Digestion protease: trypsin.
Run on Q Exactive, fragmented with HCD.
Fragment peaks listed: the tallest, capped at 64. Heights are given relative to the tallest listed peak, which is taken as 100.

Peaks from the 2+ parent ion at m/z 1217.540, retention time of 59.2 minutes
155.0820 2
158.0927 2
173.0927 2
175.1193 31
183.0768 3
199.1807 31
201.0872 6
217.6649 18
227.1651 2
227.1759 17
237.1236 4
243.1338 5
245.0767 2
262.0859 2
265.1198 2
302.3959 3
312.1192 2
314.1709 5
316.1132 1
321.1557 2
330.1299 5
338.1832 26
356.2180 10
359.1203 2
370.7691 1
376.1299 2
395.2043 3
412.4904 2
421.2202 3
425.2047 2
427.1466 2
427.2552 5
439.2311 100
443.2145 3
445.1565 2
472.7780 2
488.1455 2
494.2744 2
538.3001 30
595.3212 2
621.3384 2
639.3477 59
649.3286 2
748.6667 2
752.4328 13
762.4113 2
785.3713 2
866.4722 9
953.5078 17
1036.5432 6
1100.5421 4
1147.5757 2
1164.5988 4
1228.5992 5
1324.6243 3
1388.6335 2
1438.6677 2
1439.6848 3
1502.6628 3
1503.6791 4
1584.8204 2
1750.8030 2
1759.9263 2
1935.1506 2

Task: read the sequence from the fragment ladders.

A neutral mass of 2433.065 Da follows from the precursor at m/z 1217.540 with charge 2+.

y ladder, starting at 19.018 for water plus a proton, read from the C-terminus:
y1 175.1193: +156.1015 = R
y2 338.1832: +163.0639 = Y
y3 439.2311: +101.0479 = T
y4 538.3001: +99.0690 = V
y5 639.3477: +101.0476 = T
y6 752.4328: +113.0851 = L/I
y7 866.4722: +114.0394 = N
y8 953.5078: +87.0356 = S
y9 1100.5421: +147.0343 = M(+15.99)
y10 1228.5992: +128.0571 = Q
y11 1388.6335: +160.0343 = C(+57.02)
y12 1502.6628: +114.0293 = N
Gap from the last y ion to MH+: 931.41 = unidentified residues

From the N-terminus, the b series, with one proton (1.007) as its origin:
b2 227.1759: +226.1686 = maybe L/I + L/I
b3 356.2180: +129.0421 = E
b4 427.2552: +71.0372 = A
b(n) 785.3713: +358.1161 = unidentified residues

The complement of y 1502.6628 lies 147.05 from b 785.3713: M(+15.99)

These singly charged ions give only part of the sequence: [226.1686 Da]EA[358.1161 Da]M[+15.9949]NC[+57.0215]QM[+15.9949]SNLTVTYR. I and L are not distinguished.

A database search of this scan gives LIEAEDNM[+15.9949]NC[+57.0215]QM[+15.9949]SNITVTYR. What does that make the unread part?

- LI: calculated 226.168, observed 226.1686
- EDN: calculated 358.112, observed 358.1161
The whole peptide comes to 2433.061 Da, against 2433.065 measured.

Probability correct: 99%
Assignments: 439.2311 y3+, 639.3477 y5+, 175.1193 y1+, 199.1807 a2+, 538.3001 y4+, 338.1832 y2+, 953.5078 y8+, 227.1759 b2+, 752.4328 y6+, 356.2180 b3+, 866.4722 y7+, 201.0872 int. EA, 1036.5432 y9-CH4SO+, 427.2552 b4+, 330.1299 int. EAE, 314.1709 int. IEA, 1228.5992 y10+, 243.1338 int. IE, 1100.5421 y9+, 1503.6791 y12+ isotope, 237.1236 int. TY-CO, 1164.5988 y10-CH4SO+, 421.2202 y3-H2O+, 1502.6628 y12+, 183.0768 int. EA-H2O, 443.2145 int. IEAE, 262.0859 int. NM[+15.9949], 359.1203 int. EDN, 1388.6335 y11+, 621.3384 y5-H2O+, 785.3713 b7+, 158.0927 y1-NH3+, 321.1557 y2-NH3+, 445.1565 int. EAED, 312.1192 int. EAE-H2O, 245.0767 int. ED, 265.1198 int. TY, 173.0927 int. EA-CO, 376.1299 int. NM[+15.9949]N, 316.1132 int. AED